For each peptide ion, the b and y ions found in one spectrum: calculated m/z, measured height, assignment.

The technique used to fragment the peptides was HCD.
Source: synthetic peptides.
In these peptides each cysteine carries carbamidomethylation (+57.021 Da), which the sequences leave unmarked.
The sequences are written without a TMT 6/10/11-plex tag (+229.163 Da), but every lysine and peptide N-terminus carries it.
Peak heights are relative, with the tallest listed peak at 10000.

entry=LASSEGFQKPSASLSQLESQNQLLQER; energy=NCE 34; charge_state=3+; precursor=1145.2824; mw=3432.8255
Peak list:
175.119 = 4231 "y1+"; 304.162 = 1154 "y2+"; 343.254 = 6538 "b1+"
414.291 = 4231 "b2+"; 432.220 = 1923 "y3+"; 501.323 = 2307 "b3+"
545.304 = 2307 "y4+"; 588.355 = 1538 "b4+"; 658.388 = 1923 "y5+"
703.906 = 10000 "b9++"; 717.398 = 3462 "b5+"; 774.419 = 2693 "b6+"
786.447 = 1538 "y6+"; 795.948 = 1923 "b11++"; 831.467 = 2693 "b12++"
874.983 = 3845 "b13++"; 900.490 = 2307 "y7+"; 921.488 = 2693 "b7+"
931.525 = 2307 "b14++"; 975.041 = 2307 "b15++"; 1028.548 = 1538 "y8+"
1039.070 = 2693 "b16++"; 1049.547 = 3845 "b8+"; 1095.612 = 1538 "b17++"
1115.580 = 6152 "y9+"; 1160.133 = 1923 "b18++"; 1193.150 = 1923 "y19++"
1203.650 = 769 "b19++"; 1244.623 = 3845 "y10+"; 1324.700 = 385 "b21++"
1357.707 = 3076 "y11+"; 1359.225 = 1154 "y22++"; 1406.804 = 2307 "b9+"
1423.746 = 385 "y23++"; 1445.272 = 385 "b23++"; 1485.766 = 1538 "y12+"
1510.778 = 769 "y25++"; 1546.297 = 1154 "y26++"; 1572.798 = 3845 "y13+"
1630.364 = 1154 "b26++"; 1685.882 = 1154 "y14+"; 1772.914 = 1923 "y15+"
1843.951 = 769 "y16+"; 1930.983 = 769 "y17+"
END

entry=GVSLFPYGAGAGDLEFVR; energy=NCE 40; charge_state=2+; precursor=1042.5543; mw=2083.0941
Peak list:
175.119 = 3601 "y1+"; 274.187 = 600 "y2+"; 287.192 = 3999 "b1+"
386.260 = 3799 "b2+"; 421.256 = 2200 "y3+"; 473.292 = 10000 "b3+"
550.298 = 500 "y4+"; 586.376 = 7202 "b4+"; 663.382 = 7900 "y5+"
733.445 = 5400 "b5+"; 778.409 = 300 "y6+"; 830.497 = 200 "b6+"
835.431 = 500 "y7+"; 906.468 = 400 "y8+"; 963.489 = 900 "y9+"
993.561 = 600 "b7+"; 1034.526 = 600 "y10+"; 1050.582 = 600 "b8+"
1091.548 = 1400 "y11+"; 1121.619 = 400 "b9+"; 1178.641 = 200 "b10+"
1249.678 = 100 "b11+"; 1254.611 = 1000 "y12+"; 1351.664 = 5601 "y13+"
1421.726 = 400 "b13+"; 1498.733 = 1400 "y14+"; 1611.817 = 400 "y15+"
1698.849 = 800 "y16+"; 1797.917 = 100 "y17+"; 1909.990 = 200 "b17+"
END

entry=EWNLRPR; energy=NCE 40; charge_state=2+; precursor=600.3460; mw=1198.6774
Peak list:
175.119 = 8403 "y1+"; 272.172 = 7871 "y2+"; 359.213 = 9785 "b1+"
421.243 = 1383 "y6++"; 428.273 = 1064 "y3+"; 464.764 = 5107 "b5++"
513.290 = 1277 "b6++"; 545.292 = 3191 "b2+"; 655.400 = 1170 "y5+"
659.335 = 10000 "b3+"; 772.419 = 5000 "b4+"; 841.479 = 2979 "y6+"
END

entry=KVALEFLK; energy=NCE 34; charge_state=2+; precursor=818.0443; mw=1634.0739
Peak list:
376.276 = 7427 "y1+"; 435.812 = 571 "b4++"; 489.360 = 2856 "y2+"
500.334 = 1714 "b5++"; 573.868 = 1428 "b6++"; 587.428 = 10000 "b1+"
636.428 = 3999 "y3+"; 686.497 = 4570 "b2+"; 757.534 = 5430 "b3+"
765.471 = 2285 "y4+"; 870.618 = 3999 "b4+"; 878.555 = 2000 "y5+"
949.592 = 3428 "y6+"; 999.660 = 7144 "b5+"; 1048.660 = 3428 "y7+"
1146.729 = 4285 "b6+"; 1259.813 = 2000 "b7+"
END